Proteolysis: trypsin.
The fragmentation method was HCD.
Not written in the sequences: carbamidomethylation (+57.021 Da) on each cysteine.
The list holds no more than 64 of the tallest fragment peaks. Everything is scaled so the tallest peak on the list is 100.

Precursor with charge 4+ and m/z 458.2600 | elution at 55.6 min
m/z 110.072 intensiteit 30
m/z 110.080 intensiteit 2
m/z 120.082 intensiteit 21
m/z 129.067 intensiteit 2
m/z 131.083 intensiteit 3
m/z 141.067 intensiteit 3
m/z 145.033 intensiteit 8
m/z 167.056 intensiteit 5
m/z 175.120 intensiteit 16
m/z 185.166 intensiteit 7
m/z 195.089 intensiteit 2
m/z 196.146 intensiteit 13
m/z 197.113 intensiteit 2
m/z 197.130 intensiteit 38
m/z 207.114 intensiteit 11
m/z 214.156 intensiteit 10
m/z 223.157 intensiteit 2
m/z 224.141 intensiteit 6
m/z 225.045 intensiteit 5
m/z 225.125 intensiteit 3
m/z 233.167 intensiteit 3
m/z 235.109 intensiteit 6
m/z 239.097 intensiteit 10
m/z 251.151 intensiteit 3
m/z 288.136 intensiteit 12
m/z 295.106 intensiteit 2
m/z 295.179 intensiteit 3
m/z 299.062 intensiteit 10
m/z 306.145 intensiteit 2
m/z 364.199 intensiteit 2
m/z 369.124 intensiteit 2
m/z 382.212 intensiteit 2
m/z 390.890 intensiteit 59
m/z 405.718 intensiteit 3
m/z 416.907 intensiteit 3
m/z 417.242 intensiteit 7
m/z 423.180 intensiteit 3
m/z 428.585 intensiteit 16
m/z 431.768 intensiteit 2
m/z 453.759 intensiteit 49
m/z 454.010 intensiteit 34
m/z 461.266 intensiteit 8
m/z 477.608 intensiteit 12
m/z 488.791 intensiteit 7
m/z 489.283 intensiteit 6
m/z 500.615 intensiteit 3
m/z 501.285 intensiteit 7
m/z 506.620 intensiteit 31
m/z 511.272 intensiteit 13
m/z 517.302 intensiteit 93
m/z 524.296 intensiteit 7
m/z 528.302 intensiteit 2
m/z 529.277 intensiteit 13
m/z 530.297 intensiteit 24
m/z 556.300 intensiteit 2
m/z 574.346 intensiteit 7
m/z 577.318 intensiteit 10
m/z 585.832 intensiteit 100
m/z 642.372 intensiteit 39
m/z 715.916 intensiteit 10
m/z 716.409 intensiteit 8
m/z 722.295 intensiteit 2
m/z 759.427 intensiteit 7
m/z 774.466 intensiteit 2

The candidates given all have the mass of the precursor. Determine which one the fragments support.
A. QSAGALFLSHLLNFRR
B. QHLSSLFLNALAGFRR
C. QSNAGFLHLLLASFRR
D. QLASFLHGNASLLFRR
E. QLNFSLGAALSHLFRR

Which one? D, QLASFLHGNASLLFRR. How many b and y ions does each candidate match? 1 for A, 2 for B, 2 for C, 13 for D and 2 for E.

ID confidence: 0.90
Fragment matches: immonium H at 110.07, immonium F at 120.08, y_1 at 175.12, internal HG at 195.09, internal SF-28 at 207.11, a_2 at 214.16, internal LH-28 at 223.16, b_2-18 at 224.14, b_2-17 at 225.13, internal SF at 235.11, internal LH at 251.15, internal ASF-18 at 288.14, b_3-18 at 295.18, internal ASF at 306.15, b_4-18 at 382.21, y_10^3 at 390.89, y_11^3 at 428.59, y_7^2 at 431.77, prec-18^4 at 453.76, prec-17^4 at 454.01, y_3-17 at 461.27, y_12^3 at 477.61, y_8^2 at 488.79, y_13^3 at 506.62, b_10-18^2 at 511.27, y_9^2 at 517.30, b_5-18 at 529.28, y_14^3 at 530.30, y_4-17 at 574.35, y_10-17^2 at 577.32, y_10^2 at 585.83, y_11^2 at 642.37, y_12^2 at 715.92, y_13^2 at 759.43, y_6-17 at 774.47